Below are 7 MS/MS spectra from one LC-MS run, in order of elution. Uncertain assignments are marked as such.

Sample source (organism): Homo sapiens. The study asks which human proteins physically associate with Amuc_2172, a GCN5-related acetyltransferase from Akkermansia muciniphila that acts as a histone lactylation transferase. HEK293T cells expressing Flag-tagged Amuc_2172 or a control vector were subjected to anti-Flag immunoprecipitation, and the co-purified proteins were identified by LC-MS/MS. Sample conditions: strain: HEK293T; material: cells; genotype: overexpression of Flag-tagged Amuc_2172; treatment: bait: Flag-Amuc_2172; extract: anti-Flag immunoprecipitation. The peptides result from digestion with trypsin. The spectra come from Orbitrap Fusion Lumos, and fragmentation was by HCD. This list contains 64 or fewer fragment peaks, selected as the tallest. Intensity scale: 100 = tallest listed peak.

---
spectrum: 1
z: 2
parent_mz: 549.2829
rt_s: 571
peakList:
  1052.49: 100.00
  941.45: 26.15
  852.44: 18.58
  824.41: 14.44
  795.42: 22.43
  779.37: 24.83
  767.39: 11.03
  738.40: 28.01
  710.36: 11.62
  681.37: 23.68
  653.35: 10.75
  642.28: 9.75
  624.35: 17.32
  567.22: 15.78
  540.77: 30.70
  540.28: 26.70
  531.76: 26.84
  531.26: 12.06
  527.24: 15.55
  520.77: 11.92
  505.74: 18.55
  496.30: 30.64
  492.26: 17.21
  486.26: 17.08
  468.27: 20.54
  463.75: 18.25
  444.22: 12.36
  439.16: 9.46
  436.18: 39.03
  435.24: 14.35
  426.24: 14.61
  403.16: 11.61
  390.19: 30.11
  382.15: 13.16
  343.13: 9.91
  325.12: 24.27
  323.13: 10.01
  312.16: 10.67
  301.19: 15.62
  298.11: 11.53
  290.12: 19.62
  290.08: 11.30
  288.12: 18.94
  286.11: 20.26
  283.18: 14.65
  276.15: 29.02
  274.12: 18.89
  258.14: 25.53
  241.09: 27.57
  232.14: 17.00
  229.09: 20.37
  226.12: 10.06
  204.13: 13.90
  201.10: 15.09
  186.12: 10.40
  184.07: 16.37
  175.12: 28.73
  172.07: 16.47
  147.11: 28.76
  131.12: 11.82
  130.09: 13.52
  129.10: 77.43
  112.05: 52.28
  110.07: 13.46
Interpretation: GGGGGGGGGAPR[Dimethyl]GR, 85%
Modifications: dimethylation on R12
Theoretical neutral mass: 1096.5486 Da
Explained intensity: 34%
Organism: Homo sapiens
Residues whose order the peaks leave open: G7-R12
Annotation: 172.07 -> b3 | 175.12 -> y1 | 201.10 -> a4 | 226.12 -> internal GAP | 229.09 -> b4 | 232.14 -> y2 | 286.11 -> b5 | 325.12 -> b6-H2O | 343.13 -> b6 | 382.15 -> b7-H2O | 435.24 -> y10^2 | 439.16 -> b8-H2O | 463.75 -> y11^2 | 492.26 -> y12^2 | 496.30 -> y4-NH3 | 520.77 -> y13^2 | 540.28 -> precursor-H2O^2 | 540.77 -> precursor-NH3^2 | 567.22 -> b10-H2O | 624.35 -> y6-NH3 | 681.37 -> y7-NH3 | 738.40 -> y8-NH3 | 795.42 -> y9-NH3 | 852.44 -> y10-NH3

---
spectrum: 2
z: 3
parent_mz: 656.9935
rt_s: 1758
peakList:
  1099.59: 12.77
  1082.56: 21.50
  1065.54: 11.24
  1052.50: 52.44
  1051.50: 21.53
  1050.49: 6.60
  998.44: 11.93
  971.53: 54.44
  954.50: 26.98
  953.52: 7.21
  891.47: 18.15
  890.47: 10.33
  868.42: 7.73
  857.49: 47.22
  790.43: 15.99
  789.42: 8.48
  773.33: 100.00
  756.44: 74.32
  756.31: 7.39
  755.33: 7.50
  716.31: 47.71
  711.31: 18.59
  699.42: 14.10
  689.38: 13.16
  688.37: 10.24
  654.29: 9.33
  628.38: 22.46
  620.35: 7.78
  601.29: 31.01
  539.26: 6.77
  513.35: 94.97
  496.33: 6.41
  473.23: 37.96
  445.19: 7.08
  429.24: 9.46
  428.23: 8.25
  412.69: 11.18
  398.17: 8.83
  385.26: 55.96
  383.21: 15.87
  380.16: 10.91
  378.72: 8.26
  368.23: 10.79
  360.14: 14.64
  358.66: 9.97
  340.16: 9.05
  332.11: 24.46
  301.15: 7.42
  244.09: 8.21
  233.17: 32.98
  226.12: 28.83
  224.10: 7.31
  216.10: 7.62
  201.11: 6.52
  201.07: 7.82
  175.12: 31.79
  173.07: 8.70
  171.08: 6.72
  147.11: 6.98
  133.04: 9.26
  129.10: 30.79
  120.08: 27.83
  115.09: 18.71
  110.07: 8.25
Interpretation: not identified

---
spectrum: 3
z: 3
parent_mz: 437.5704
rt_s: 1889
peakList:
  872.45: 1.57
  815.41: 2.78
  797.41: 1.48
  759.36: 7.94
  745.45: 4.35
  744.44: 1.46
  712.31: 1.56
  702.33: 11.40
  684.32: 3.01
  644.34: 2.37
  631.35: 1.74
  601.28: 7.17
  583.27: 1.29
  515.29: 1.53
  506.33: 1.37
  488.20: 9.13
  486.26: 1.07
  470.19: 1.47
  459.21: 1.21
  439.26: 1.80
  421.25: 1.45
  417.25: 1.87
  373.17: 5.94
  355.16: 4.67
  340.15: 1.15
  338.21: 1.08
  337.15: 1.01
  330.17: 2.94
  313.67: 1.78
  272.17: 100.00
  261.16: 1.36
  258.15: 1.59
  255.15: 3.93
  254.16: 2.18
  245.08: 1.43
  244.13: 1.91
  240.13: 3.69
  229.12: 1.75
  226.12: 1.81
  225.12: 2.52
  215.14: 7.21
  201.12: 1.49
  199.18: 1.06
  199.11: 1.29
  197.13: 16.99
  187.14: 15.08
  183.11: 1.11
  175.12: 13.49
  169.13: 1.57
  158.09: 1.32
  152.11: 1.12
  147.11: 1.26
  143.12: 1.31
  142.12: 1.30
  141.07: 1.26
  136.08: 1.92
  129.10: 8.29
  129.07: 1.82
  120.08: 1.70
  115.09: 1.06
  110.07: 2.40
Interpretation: [Glu->pyro-Glu]-ELLTLDEKDPR, 70%
Annotation: 158.09 -> y1-NH3 | 175.12 -> y1 | 187.14 -> internal LT-CO | 197.13 -> a2 | 201.12 -> internal LD-CO | 215.14 -> internal LT | 225.12 -> b2 | 229.12 -> internal LD | 240.13 -> internal EK-H2O | 244.13 -> internal KD | 245.08 -> internal DE | 254.16 -> y2-H2O | 255.15 -> y2-NH3 | 258.15 -> internal EK | 272.17 -> y2 | 313.67 -> y5-H2O^2 | 330.17 -> internal TLD | 338.21 -> b3 | 355.16 -> internal DEK-H2O | 373.17 -> internal DEK | 421.25 -> b4-H2O | 439.26 -> b4 | 459.21 -> internal TLDE | 486.26 -> internal LDEK | 488.20 -> internal DEKD | 515.29 -> y4 | 644.34 -> y5 | 759.36 -> y6 | 872.45 -> y7

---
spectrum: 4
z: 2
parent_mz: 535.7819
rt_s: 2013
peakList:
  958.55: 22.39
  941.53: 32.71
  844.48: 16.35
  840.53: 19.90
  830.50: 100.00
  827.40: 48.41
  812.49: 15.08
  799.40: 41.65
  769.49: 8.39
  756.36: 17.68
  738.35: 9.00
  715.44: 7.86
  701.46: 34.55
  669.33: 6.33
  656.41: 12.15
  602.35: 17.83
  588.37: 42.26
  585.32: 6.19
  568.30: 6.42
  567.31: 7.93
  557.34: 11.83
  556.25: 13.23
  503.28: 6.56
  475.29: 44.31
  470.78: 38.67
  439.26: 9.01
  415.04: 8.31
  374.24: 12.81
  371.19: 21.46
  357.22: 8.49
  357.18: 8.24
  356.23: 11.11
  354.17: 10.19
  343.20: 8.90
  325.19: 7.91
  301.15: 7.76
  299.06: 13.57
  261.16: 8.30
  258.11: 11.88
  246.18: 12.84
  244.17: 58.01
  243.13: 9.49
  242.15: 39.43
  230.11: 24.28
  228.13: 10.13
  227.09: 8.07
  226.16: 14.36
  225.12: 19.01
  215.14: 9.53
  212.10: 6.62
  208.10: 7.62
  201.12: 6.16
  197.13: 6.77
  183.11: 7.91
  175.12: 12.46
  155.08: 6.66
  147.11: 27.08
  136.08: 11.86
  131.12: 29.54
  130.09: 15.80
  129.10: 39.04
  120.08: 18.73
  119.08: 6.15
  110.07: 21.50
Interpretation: no confident match

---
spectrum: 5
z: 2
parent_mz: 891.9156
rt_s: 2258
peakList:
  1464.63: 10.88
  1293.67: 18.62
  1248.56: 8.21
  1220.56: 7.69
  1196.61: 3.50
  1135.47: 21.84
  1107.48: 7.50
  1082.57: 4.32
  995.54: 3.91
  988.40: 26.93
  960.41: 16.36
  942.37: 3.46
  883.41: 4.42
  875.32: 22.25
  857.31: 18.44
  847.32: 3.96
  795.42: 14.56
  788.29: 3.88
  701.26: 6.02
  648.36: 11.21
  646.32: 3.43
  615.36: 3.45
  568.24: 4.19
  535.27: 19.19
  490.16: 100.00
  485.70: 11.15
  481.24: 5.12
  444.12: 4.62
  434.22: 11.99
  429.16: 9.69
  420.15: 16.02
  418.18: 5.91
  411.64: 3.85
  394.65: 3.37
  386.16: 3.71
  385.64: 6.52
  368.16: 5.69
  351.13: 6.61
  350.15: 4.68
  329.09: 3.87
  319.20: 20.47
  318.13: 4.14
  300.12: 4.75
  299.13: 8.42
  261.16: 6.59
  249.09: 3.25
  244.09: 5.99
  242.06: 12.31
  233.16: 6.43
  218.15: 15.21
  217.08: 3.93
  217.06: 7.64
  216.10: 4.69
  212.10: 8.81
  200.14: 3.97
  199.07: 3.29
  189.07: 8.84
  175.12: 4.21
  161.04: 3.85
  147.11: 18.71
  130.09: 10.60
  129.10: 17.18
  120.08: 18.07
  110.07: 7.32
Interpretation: M[Oxidation]S[Dehydrated]ASDPNSSIFLTDTAK, 40%; alternatively M[Oxidation]SAS[Dehydrated]DPNSSIFLTDTAK, 25%; alternatively M[Oxidation]SASD[Dehydrated]PNSSIFLTDTAK, 25%
Localization is not certain.
Organism: Homo sapiens
Annotation for the leading candidate: 120.08 -> F immonium | 129.10 -> y1-H2O | 130.09 -> y1-NH3 | 147.11 -> y1 | 189.07 -> a2 | 199.07 -> internal TD-H2O | 200.14 -> y2-H2O | 212.10 -> internal PN | 217.06 -> b2 | 217.08 -> internal TD | 218.15 -> y2 | 233.16 -> internal IF-CO | 261.16 -> internal IF | 299.13 -> internal PNS | 300.12 -> internal SDP | 318.13 -> internal TDT | 319.20 -> y3 | 434.22 -> y4 | 490.16 -> b5 | 535.27 -> y5 | 646.32 -> internal PNSSIF | 648.36 -> y6 | 701.26 -> b7 | 788.29 -> b8 | 795.42 -> y7 | 847.32 -> a9 | 857.31 -> b9-H2O | 875.32 -> b9 | 960.41 -> a10 | 988.40 -> b10 | 995.54 -> y9 | 1082.57 -> y10 | 1107.48 -> a11 | 1135.47 -> b11 | 1196.61 -> y11 | 1220.56 -> a12 | 1248.56 -> b12 | 1293.67 -> y12 | 1464.63 -> b14

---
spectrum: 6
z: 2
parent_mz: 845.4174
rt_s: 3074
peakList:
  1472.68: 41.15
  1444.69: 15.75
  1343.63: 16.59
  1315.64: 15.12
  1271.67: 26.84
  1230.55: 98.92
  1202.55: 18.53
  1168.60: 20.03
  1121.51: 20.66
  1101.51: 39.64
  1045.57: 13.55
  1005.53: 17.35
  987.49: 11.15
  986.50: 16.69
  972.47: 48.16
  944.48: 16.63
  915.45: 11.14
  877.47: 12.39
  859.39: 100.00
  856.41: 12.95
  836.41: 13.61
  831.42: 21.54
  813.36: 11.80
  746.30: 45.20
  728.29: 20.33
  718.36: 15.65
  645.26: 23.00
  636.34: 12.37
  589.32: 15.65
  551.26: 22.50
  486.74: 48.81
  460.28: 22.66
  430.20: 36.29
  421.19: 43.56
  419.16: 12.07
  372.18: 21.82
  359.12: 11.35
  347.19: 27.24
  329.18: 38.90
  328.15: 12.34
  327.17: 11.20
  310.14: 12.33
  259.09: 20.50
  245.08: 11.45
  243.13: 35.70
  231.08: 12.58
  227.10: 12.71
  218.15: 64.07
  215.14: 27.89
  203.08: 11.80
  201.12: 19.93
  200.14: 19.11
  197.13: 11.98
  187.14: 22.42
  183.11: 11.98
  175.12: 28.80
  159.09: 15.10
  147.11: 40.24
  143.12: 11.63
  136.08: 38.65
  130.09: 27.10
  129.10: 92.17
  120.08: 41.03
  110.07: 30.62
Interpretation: M[Oxidation]T[Dehydrated]STPETLLEEIEAK, 45%; alternatively M[Oxidation]TS[Dehydrated]TPETLLEEIEAK, 25%; alternatively M[Oxidation]TST[Dehydrated]PETLLEEIEAK, 15%
Localization is not certain.
Organism: Homo sapiens
Annotation for the leading candidate: 129.10 -> y1-H2O | 130.09 -> y1-NH3 | 147.11 -> y1 | 187.14 -> internal TL-CO | 197.13 -> internal TL-H2O | 200.14 -> y2-H2O | 201.12 -> y2-NH3 | 203.08 -> a2 | 215.14 -> internal TL | 218.15 -> y2 | 227.10 -> internal PE | 231.08 -> b2 | 243.13 -> internal LE | 259.09 -> internal EE | 310.14 -> internal TPE-H2O | 328.15 -> internal TPE | 329.18 -> y3-H2O | 347.19 -> y3 | 372.18 -> internal LEE | 419.16 -> b4 | 460.28 -> y4 | 589.32 -> y5 | 636.34 -> y11^2 | 645.26 -> b6 | 718.36 -> y6 | 728.29 -> b7-H2O | 746.30 -> b7 | 836.41 -> precursor-H2O^2 | 859.39 -> b8 | 944.48 -> a9 | 972.47 -> b9 | 1045.57 -> y9 | 1101.51 -> b10 | 1202.55 -> a11 | 1230.55 -> b11 | 1271.67 -> y11 | 1315.64 -> a12 | 1343.63 -> b12 | 1444.69 -> a13 | 1472.68 -> b13

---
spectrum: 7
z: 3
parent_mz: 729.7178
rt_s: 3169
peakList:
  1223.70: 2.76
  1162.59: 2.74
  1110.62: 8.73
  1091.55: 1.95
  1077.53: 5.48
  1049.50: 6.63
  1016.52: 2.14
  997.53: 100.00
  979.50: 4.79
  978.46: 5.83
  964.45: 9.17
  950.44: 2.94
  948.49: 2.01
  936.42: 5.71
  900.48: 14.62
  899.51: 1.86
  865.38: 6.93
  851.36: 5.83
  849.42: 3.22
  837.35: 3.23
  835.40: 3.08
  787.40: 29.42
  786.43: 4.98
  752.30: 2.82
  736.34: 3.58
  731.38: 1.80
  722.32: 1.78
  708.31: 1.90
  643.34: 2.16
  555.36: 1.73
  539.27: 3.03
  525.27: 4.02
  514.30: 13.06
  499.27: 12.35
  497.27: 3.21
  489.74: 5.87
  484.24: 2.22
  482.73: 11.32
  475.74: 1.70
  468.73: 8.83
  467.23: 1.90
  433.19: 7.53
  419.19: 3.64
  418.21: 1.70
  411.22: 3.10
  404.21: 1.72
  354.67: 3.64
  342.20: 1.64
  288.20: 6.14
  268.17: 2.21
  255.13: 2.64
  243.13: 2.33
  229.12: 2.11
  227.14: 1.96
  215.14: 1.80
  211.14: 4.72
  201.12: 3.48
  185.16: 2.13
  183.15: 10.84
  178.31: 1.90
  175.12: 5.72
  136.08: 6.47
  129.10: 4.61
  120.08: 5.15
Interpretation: M[Oxidation]KDS[Dehydrated]YIEVLLPLGSEPELR, 40%; alternatively M[Oxidation]KD[Dehydrated]SYIEVLLPLGSEPELR, 40%; alternatively M[Oxidation]KDSYIE[Dehydrated]VLLPLGSEPELR, 10%
Localization is not certain.
Organism: Homo sapiens
Annotation for the leading candidate: 136.08 -> Y immonium | 175.12 -> y1 | 183.15 -> internal LP-CO | 201.12 -> internal EV-CO | 211.14 -> internal LP | 215.14 -> internal IE-CO | 229.12 -> internal EV | 243.13 -> internal IE | 268.17 -> internal PLG | 288.20 -> y2 | 342.20 -> internal IEV | 433.19 -> b7^2 | 482.73 -> b8^2 | 484.24 -> internal PLGSE | 497.27 -> y4-NH3 | 499.27 -> y9^2 | 514.30 -> y4 | 539.27 -> b9^2 | 643.34 -> y5 | 736.34 -> b6 | 787.40 -> y7 | 865.38 -> b7 | 900.48 -> y8 | 964.45 -> b8 | 997.53 -> y9 | 1077.53 -> b9 | 1110.62 -> y10 | 1223.70 -> y11